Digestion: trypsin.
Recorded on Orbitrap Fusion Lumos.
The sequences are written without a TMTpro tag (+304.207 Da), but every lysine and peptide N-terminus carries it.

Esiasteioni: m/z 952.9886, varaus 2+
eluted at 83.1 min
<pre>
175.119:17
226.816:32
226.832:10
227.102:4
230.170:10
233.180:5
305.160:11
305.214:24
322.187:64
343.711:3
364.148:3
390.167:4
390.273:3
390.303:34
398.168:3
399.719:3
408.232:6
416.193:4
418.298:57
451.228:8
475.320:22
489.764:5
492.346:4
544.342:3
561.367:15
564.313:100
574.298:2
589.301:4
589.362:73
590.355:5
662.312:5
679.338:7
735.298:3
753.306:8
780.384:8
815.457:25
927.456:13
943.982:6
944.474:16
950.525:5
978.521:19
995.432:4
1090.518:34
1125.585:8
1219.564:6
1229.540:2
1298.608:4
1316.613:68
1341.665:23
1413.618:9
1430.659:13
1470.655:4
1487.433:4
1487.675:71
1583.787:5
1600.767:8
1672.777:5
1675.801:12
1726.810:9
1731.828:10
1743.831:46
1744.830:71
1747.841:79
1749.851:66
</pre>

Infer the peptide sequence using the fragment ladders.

The precursor appears at m/z 952.9886 with charge 2+; its neutral mass is 1903.963 Da.

y ions read from the C-terminal end; the starting point is water plus a proton (19.018):
y1 175.119: +156.101 = R
y2 322.187: +147.068 = F
y3 451.228: +129.041 = E
y4 564.313: +113.085 = L/I
y5 679.338: +115.025 = D
y6 780.384: +101.046 = T
y7 927.456: +147.072 = F
y8 1090.518: +163.062 = Y
y9 1219.564: +129.046 = E
y10 1316.613: +97.049 = P
y11 1430.659: +114.046 = N
y12 1487.675: +57.016 = G
End of the y ladder to MH+: 417.29 = L/I with the terminal +304.21

b series, read from the N-terminus, beginning at a proton (1.007):
b1 418.298: +417.291 = L/I with the terminal +304.21
b2 475.320: +57.022 = G
b3 589.362: +114.042 = N
b5 815.457: +226.095 = maybe E + P; order not shown
b6 978.521: +163.064 = Y
b7 1125.585: +147.064 = F
b9 1341.665: +216.080 = maybe C + L/I, or D + T, or E + S; order not shown
b11 1583.787: +242.122 = maybe E + L/I; order not shown
Last b ion to MH+ minus water: 303.17 = maybe F + R; order not shown

The peptide comes out as IGNPEYFTDIEFR, calculated mass 1903.964 Da. Caveat: nothing in these steps tells L from I.

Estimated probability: 99%
Fragment ions:
y1 175.119
int(PE) 227.102
y2-NH3 305.160
intact tag 305.214
y2 322.187
int(FTD) 364.148
int(PEY) 390.167
a1 390.303
int(GNPE) 398.168
b1 418.298
y3 451.228
b2 475.320
a3 561.367
y4 564.313
b3 589.362
y5-NH3 662.312
y5 679.338
int(PEYFTD) 753.306
y6 780.384
b5 815.457
y7 927.456
precursor-H2O++ 943.982
precursor-NH3++ 944.474
a6 950.525
b6 978.521
y8 1090.518
b7 1125.585
y9 1219.564
y10-H2O 1298.608
y10 1316.613
b9 1341.665
y11-NH3 1413.618
y11 1430.659
y12-NH3 1470.655
y12 1487.675
b11 1583.787